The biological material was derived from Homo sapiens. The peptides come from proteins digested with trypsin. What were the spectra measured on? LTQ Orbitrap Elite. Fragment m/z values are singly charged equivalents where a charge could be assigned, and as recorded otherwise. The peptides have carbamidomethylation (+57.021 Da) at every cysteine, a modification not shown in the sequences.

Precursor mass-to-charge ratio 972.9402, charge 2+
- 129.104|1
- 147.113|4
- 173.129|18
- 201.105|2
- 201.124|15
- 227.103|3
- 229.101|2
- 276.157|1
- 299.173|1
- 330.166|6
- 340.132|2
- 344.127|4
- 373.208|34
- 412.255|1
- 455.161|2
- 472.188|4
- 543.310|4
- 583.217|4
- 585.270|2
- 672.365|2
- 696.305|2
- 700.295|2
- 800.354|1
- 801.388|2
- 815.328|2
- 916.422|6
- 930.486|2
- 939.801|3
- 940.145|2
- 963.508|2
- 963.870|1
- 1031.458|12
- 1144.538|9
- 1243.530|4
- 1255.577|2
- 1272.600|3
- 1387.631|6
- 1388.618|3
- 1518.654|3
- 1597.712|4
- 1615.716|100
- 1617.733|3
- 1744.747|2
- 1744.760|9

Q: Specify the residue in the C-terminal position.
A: Residue: lysine (K).

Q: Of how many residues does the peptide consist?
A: 17 residues.

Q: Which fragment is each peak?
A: 147.113 y1, 276.157 y2, 373.208 y3, 543.310 y5, 672.365 y6, 801.388 y7, 916.422 y8, 1031.458 y9, 1144.538 y10, 1272.600 y11, 1387.631 y12, 1518.654 y13, 1615.716 y14, 1744.760 y15, 201.124 b2, 330.166 b3, 129.104 y1-H2O, 1255.577 y11-NH3, 1597.712 y14-H2O, 173.129 a2, 201.105 int(PM-CO), 227.103 int(EP), 229.101 int(PM), 344.127 int(PMD), 472.188 int(PMDQ), 585.270 int(PMDQL), 700.295 int(PMDQLD)

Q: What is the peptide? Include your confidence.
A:
1) TVEPMDQLDDEEGLPEK	near certain

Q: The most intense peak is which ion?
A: The identity of the m/z 1615.716 peak is y14: the last 14 residues (PMDQLDDEEGLPEK), charge 1+.

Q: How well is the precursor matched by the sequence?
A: Calculation gives m/z 972.9408, hence an error of -0.6 ppm.

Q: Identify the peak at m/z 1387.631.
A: The peak at m/z 1387.631 is assigned to y12, which represents the last 12 residues (DQLDDEEGLPEK), charge 1+.

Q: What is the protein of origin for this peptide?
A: Non-POU domain-containing octamer-binding protein (NONO, Q15233), residues 223 to 239.